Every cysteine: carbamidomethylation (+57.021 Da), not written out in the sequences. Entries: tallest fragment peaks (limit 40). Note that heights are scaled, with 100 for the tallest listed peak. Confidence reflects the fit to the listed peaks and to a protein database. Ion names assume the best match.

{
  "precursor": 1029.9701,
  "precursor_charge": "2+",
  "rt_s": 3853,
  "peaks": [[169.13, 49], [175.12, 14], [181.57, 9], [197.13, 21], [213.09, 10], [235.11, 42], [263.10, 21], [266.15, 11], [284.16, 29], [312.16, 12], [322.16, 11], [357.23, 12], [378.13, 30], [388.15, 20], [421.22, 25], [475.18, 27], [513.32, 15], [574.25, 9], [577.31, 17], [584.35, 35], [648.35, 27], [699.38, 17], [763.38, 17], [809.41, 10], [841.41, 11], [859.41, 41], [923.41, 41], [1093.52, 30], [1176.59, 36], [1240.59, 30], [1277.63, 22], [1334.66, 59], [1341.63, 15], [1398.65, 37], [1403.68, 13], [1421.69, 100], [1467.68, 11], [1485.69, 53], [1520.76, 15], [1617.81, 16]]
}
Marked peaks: 175.12 (y_1 +R); 322.16 (y_2 +M[Oxidation]); 421.22 (y_3 +V); 577.31 (y_5 +GV); 648.35 (y_6 +A); 763.38 (y_7 +D); 923.41 (y_8 +C); 1093.52 (y_9 +K[Acetyl]); 1240.59 (y_10 +F); 1341.63 (y_11 +T); 1398.65 (y_12 +G); 1485.69 (y_13 +S); 841.41 (y_15++ +PV); 263.10 (b_2 +DF); 378.13 (b_3 +D); 475.18 (b_4 +P); 574.25 (b_5 +V); 357.23 (y_3-CH4SO); 513.32 (y_5-CH4SO); 584.35 (y_6-CH4SO); 699.38 (y_7-CH4SO); 859.41 (y_8-CH4SO); 1176.59 (y_10-CH4SO); 1277.63 (y_11-CH4SO); 1334.66 (y_12-CH4SO); 1421.69 (y_13-CH4SO); 1467.68 (y_13-H2O); 1520.76 (y_14-CH4SO); 1617.81 (y_15-CH4SO); 809.41 (y_15-CH4SO++); 235.11 (a_2); 169.13 (internal-PV-CO); 197.13 (internal-PV); 213.09 (internal-DP); 266.15 (internal-PVS-H2O); 284.16 (internal-PVS); 312.16 (internal-DPV)
Leading candidate: DFDPVSGTFK[Acetyl]CDAGVVM[Oxidation]R (prob. 0.99)
Modifications: acetylation on K10 and oxidation on M17; Molecular formula: C88H135N23O30S2; Calculated mass: 2057.9187 Da; Mass error: +3.4 ppm; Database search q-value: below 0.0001; Protein match: D-2-hydroxyglutarate--pyruvate transhydrogenase DLD3 (DLD3, P39976); Organism: Saccharomyces cerevisiae; Measured neutral mass: 2057.926 Da

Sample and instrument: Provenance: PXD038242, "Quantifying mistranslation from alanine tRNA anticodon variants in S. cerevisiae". Organism of origin: Saccharomyces cerevisiae. Recorded for this sample: material: cells; medium: medium lacking leucine and uracil. Cleavage enzyme: trypsin. Instrument and fragmentation method: Orbitrap Eclipse, HCD.